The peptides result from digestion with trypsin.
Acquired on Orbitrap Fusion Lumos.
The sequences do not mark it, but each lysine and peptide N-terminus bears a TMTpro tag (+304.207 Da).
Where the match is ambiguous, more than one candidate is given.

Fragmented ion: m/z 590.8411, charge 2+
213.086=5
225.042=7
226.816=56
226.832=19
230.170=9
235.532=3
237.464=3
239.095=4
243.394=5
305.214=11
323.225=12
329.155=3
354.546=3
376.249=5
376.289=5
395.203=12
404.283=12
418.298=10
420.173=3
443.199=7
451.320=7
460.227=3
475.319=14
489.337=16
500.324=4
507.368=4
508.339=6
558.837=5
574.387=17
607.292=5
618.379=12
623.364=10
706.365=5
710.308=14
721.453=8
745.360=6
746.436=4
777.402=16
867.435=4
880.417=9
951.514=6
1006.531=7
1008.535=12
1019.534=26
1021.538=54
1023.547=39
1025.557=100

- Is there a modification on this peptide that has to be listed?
  None to report.

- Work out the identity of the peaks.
  y4: 460.227
y5 +F: 607.292
y6 +V: 706.365
y7 +A: 777.402
b1 +V: 404.283
b2 +A: 475.319
b3 +V: 574.387
b4 +F: 721.453
y3-NH3: 329.155
y4-NH3: 443.199
a1: 376.289
tag ion: 305.214

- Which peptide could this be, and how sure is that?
  VAVFNNGR
ID confidence: 0.99
Competing matches: nothing close

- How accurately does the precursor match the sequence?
  Calculated m/z: 590.8415; error: -0.7 ppm.

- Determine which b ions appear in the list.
  b1, b2, b3 and b4.